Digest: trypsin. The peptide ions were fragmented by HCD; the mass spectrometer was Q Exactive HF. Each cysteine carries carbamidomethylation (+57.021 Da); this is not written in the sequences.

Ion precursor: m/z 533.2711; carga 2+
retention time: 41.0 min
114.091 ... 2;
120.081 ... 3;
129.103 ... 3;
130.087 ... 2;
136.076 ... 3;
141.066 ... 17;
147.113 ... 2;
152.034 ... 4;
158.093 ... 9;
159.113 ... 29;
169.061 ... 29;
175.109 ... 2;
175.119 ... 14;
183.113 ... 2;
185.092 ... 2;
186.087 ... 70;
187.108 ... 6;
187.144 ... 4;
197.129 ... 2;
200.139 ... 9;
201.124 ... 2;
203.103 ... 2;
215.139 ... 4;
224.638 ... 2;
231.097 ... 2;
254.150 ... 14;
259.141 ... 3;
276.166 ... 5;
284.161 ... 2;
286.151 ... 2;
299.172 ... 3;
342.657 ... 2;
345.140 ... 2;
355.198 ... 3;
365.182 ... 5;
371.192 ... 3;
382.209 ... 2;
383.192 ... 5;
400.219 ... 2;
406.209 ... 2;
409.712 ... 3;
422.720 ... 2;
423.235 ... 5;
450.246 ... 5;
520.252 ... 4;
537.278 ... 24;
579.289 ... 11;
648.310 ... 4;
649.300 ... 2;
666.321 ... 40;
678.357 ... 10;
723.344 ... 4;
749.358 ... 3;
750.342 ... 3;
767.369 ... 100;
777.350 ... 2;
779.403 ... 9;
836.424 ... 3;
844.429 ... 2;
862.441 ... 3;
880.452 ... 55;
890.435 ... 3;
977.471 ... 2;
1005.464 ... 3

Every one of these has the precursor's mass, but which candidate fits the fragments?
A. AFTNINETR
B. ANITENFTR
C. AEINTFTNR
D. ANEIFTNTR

Final answer: B, ANITENFTR.

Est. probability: 0.99
Fragment annotation: {"immonium F": 120.081, "a2": 158.093, "b2-NH3": 169.061, "y1": 175.119, "b2": 186.087, "internal IT-CO": 187.144, "internal IT-H2O": 197.129, "internal TE-CO": 203.103, "internal IT": 215.139, "internal TE": 231.097, "y2-NH3": 259.141, "y2": 276.166, "b3": 299.172, "internal TEN": 345.140, "b4-H2O": 382.209, "b4-NH3": 383.192, "b4": 400.219, "y3-NH3": 406.209, "y3": 423.235, "y4-NH3": 520.252, "y4": 537.278, "y5-H2O": 648.310, "y5-NH3": 649.300, "y5": 666.321, "y6-H2O": 749.358, "y6-NH3": 750.342, "y6": 767.369, "y7-H2O": 862.441, "y7": 880.452, "y8-NH3": 977.471}
Probable second peptide in the scan: SVTTVEFQR (2+, m/z 533.78): b2 187.108, y3 450.246, y4 579.289, y5 678.357, y6 779.403